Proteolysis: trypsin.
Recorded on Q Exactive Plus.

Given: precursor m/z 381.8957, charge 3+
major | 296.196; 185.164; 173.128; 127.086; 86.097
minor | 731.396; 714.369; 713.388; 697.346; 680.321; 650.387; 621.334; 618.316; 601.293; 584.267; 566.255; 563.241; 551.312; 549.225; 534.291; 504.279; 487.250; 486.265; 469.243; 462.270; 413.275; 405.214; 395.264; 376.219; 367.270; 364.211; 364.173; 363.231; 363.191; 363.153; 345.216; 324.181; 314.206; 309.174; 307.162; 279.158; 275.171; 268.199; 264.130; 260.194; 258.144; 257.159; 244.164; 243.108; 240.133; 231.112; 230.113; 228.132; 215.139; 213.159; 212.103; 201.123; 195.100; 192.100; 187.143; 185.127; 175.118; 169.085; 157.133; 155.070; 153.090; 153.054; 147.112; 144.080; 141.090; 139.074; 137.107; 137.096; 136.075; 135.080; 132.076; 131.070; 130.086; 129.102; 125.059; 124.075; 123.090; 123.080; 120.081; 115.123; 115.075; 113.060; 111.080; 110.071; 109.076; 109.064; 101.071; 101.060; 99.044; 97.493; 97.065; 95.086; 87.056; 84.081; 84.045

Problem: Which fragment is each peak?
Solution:
mz,ion
147.112,y1 +K
275.171,y2 +Q
376.219,y3 +T
504.279,y4 +Q
618.316,y5 +N
731.396,y6 +I
213.159,b2 +VL
314.206,b3 +T
413.275,b4 +V
129.102,y1-H2O
130.086,y1-NH3
257.159,y2-H2O
258.144,y2-NH3
486.265,y4-H2O
487.250,y4-NH3
601.293,y5-NH3
713.388,y6-H2O
714.369,y6-NH3
296.196,b3-H2O
395.264,b4-H2O
185.164,a2
173.128,int TV-CO
187.143,int LT-CO
201.123,int TV
212.103,int QT-H2O
215.139,int LT
228.132,int IN
230.113,int QT
243.108,int NQ
84.045,imm. Q-NH3
84.081,imm. K-NH3
86.097,imm. L/I
87.056,imm. N
101.071,imm. Q

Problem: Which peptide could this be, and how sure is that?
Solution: VLTVINQTQK
ID confidence: 99%
Not ruled out: none close

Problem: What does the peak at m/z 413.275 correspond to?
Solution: m/z 413.275 is labelled b4, which refers to the first 4 residues (VLTV), charge 1+.

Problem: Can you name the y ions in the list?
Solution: y1, y2, y3, y4, y5 and y6.

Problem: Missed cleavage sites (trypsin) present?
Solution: No site was missed.